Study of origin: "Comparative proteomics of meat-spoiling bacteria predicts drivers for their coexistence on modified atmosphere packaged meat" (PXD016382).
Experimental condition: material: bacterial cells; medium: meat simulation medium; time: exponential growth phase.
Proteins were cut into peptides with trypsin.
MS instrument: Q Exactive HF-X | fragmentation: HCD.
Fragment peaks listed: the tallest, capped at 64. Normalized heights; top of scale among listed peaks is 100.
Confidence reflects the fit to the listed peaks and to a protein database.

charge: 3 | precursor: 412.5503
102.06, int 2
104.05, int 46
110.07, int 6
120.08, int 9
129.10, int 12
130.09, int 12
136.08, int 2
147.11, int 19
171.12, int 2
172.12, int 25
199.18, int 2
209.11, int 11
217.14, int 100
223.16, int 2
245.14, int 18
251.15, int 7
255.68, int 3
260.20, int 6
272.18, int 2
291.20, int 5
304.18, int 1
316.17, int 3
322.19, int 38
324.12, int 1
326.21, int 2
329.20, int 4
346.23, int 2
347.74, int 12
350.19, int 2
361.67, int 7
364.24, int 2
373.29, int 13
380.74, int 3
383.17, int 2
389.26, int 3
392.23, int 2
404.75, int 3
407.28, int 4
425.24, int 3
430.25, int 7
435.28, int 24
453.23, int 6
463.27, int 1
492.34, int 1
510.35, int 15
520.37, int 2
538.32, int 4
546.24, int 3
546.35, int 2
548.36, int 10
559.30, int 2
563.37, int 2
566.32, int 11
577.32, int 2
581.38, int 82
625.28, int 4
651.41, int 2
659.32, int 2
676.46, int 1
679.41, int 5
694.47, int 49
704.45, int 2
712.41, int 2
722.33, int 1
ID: SSHAYLFTGPR [0.90]
Chemical formula: C56H82N16O16
Calculated monoisotopic mass: 1234.6095 Da
Precursor error: +15.8 ppm
Intensity explained: 6%
Bonds covered: 6 of 10
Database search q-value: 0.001
Taxon: Carnobacterium maltaromaticum
Precursor neutral mass: 1234.629 Da
Residues whose order the peaks leave open: S1-A4, P10-R11
Marked peaks:
272.18  y2
329.20  y3
430.25  y4
577.32  y5
383.17  b4
546.24  b5
659.32  b6
559.30  y5-18
110.07  imm H
120.08  imm F
136.08  imm Y
Further peaks fit a co-eluting peptide: MLAHLLK (2+), giving y1 147.11, b2 245.14, y2 260.20, b3 316.17, y3 373.29, b4 453.23, y4 510.35, b5 566.32, y5 581.38, b6 679.41, y6 694.47